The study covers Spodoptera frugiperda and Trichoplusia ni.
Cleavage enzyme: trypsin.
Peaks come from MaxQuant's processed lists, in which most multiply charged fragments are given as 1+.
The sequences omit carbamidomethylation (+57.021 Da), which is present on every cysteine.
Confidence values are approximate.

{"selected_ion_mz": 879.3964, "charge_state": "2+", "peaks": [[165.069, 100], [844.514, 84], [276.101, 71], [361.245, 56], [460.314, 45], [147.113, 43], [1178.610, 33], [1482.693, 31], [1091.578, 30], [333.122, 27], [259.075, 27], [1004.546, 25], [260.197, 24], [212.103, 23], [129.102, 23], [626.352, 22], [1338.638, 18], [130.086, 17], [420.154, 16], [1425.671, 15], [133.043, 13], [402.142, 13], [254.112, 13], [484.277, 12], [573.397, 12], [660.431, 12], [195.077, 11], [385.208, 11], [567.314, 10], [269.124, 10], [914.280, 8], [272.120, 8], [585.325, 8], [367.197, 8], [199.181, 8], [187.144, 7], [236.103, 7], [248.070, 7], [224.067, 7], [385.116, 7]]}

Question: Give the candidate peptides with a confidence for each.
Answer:
1) M[Oxidation]QGSCSSCPSSIVTLK, very high

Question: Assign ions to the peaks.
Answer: y1-H2O 129.102 | y1-NH3 130.086 | immonium C(cam) 133.043 | y1 147.113 | b2-CH4SO 212.103 | internal-SC 248.070 | b2-NH3 259.075 | y2 260.197 | b3-CH4SO 269.124 | b2 276.101 | b3 333.122 | y3 361.245 | internal-PSSI 385.208 | b4-H2O 402.142 | b4 420.154 | y4 460.314 | internal-PSSIV 484.277 | y5 573.397 | internal-PSSIVT 585.325 | y6 660.431 | y8 844.514 | b8 914.280 | y9 1004.546 | y10 1091.578 | y11 1178.610 | y12 1338.638 | y13 1425.671 | y14 1482.693

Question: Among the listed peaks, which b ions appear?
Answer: b2, b3, b4 and b8.

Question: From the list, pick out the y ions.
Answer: y1, y2, y3, y4, y5, y6, y8, y9, y10, y11, y12, y13 and y14.

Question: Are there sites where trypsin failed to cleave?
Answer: None were missed.